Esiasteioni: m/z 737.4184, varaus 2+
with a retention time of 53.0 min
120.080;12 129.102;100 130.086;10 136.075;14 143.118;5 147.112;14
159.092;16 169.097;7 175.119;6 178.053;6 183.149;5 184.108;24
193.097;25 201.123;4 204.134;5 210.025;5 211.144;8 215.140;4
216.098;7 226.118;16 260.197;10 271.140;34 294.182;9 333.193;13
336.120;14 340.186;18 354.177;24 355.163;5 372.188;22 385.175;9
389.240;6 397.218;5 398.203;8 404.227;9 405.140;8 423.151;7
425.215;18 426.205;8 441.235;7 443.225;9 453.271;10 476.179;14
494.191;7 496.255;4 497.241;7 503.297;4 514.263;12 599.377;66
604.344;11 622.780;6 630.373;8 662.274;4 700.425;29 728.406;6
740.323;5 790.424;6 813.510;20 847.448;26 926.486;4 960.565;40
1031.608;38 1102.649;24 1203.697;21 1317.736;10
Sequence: [+57.0215]-VNTAAFLTPLELK, moderate, 80% or another sequence or form, very weak, 20%
Observed mass: 1472.822 Da
Marked peaks: [(120.080, "immonium F"), (129.102, "a1"), (130.086, "y1-NH3"), (147.112, "y1"), (183.149, "internal PL-CO"), (211.144, "internal PL"), (215.140, "internal LT"), (216.098, "internal NT"), (260.197, "y2"), (271.140, "b2"), (340.186, "internal PLE"), (354.177, "b3-H2O"), (355.163, "b3-NH3"), (372.188, "b3"), (389.240, "y3"), (425.215, "b4-H2O"), (441.235, "internal TPLE"), (443.225, "b4"), (453.271, "internal PLEL"), (496.255, "b5-H2O"), (497.241, "b5-NH3"), (514.263, "b5"), (599.377, "y5"), (700.425, "y6"), (728.406, "p-H2O++"), (813.510, "y7"), (1031.608, "y9"), (1102.649, "y10"), (1203.697, "y11"), (1317.736, "y12")]

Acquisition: The origin of the sample is Mus musculus. The sample: material: keratinocytes; genotype: Cre-inducible TurboID-MAP3K1 transgenic. Proteins were cut into peptides with trypsin. For these measurements the instrument was Orbitrap Eclipse and fragmentation was done by HCD.